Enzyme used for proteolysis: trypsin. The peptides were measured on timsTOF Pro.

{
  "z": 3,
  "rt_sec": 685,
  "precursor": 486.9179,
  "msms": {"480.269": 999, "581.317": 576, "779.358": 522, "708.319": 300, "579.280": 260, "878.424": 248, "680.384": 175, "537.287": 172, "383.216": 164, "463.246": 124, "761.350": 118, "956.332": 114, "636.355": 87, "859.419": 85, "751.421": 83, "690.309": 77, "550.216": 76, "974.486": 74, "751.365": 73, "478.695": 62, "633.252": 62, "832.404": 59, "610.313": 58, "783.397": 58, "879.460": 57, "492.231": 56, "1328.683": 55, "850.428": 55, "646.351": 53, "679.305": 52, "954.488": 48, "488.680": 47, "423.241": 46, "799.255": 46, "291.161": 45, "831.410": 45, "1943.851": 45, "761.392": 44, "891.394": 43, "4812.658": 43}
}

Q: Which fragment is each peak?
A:
m/z 291.161: y5²⁺
m/z 383.216: y3
m/z 463.246: y4-NH3
m/z 480.269: y4
m/z 579.280: b5
m/z 581.317: y5
m/z 680.384: y6
m/z 690.309: b6-H2O
m/z 708.319: b6
m/z 751.365: a7
m/z 751.421: y7
m/z 761.350: b7-H2O
m/z 779.358: b7
m/z 850.428: a8
m/z 878.424: b8

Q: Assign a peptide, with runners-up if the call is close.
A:
1. KTAYDEAVTPAHR, 99%

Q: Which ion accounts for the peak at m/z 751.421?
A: m/z 751.421 represents y7, namely the last 7 residues (AVTPAHR), charge 1+.

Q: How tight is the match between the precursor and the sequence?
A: The calculated value is m/z 486.9160, and the resulting error is +3.8 ppm.

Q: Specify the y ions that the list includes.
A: y3, y4, y5, y6 and y7.